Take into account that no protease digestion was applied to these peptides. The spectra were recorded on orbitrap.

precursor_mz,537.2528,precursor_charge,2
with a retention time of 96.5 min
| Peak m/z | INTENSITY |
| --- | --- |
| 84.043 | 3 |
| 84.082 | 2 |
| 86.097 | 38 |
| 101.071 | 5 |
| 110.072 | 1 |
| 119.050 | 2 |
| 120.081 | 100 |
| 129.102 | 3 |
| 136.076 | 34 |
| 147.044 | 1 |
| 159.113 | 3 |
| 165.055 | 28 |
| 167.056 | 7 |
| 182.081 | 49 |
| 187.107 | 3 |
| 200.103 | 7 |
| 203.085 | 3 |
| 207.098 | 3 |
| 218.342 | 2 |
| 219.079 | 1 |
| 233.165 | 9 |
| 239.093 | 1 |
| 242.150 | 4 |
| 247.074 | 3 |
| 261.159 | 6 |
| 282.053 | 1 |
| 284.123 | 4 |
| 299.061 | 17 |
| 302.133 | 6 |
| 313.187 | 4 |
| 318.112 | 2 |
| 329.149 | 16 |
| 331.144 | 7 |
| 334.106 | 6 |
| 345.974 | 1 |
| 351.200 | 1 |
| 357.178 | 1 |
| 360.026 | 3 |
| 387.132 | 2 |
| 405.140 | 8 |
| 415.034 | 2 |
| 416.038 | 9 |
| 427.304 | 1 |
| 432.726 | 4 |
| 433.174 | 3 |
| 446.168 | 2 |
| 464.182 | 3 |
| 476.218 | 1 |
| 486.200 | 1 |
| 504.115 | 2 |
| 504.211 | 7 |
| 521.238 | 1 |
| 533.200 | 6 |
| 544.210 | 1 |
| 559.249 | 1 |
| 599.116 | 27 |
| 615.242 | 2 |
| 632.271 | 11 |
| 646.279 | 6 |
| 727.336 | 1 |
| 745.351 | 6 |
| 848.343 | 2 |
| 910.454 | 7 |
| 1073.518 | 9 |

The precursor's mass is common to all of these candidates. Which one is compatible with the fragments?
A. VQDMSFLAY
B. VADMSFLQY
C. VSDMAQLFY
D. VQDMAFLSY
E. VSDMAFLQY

Candidate C: VSDMAQLFY.

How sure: firm
Marked peaks: 84.043 = immonium Q-NH3; 86.097 = immonium L/I; 101.071 = immonium Q; 120.081 = immonium F; 136.076 = immonium Y; 159.113 = a2; 182.081 = y1; 187.107 = b2; 200.103 = int AQ; 203.085 = int MA; 219.079 = int DM-CO; 233.165 = int LF-CO; 242.150 = int QL; 247.074 = int DM; 261.159 = int LF; 284.123 = b3-H2O; 302.133 = b3; 313.187 = int AQL; 318.112 = int DMA; 329.149 = y2; 331.144 = int MAQ; 334.106 = int SDM; 405.140 = int SDMA; 433.174 = b4; 446.168 = int DMAQ; 476.218 = a5; 486.200 = b5-H2O; 504.211 = b5; 615.242 = b6-NH3; 632.271 = b6; 727.336 = b7-H2O; 745.351 = b7